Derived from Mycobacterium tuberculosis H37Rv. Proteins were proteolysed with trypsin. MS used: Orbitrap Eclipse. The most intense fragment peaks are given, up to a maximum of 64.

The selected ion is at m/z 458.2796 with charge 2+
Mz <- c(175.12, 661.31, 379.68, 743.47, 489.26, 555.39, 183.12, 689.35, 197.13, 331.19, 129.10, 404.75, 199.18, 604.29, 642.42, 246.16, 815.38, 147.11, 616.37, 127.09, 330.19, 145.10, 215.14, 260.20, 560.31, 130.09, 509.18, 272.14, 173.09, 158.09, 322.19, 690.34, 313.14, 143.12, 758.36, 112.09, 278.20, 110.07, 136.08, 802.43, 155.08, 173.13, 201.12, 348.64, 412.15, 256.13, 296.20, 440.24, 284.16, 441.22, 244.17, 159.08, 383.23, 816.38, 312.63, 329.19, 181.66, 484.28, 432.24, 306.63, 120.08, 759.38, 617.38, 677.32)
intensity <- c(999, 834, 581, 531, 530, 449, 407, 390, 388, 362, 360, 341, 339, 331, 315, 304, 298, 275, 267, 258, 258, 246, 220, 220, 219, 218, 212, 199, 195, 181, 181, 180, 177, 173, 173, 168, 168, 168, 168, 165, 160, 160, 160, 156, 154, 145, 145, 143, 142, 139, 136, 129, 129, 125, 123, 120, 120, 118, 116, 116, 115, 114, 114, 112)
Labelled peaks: 147.11 [y(1) +K] | 260.20 [y(2) +I] | 555.39 [y(5) +PVV] | 278.20 [y(5)(2+)] | 642.42 [y(6) +S] | 743.47 [y(7) +T] | 173.09 [b(2) +AT] | 129.10 [y(1)-18] | 130.09 [y(1)-17] | 155.08 [b(2)-18] | 256.13 [b(3)-18] | 145.10 [a(2)]
Best hit: ATTSPVVIK [near certain, 99%]
Formula: C41H74N10O13 | Backbone bonds with an ion: 5 of 8 | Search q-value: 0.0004 | Source protein: Low molecular weight protein antigen 6 cfp6 (cfp6, A0A0E8NJ55) | Position in protein: 2-10 | Observed mass: 914.545 Da | Order not shown by the fragments: A1-T2, P5-V7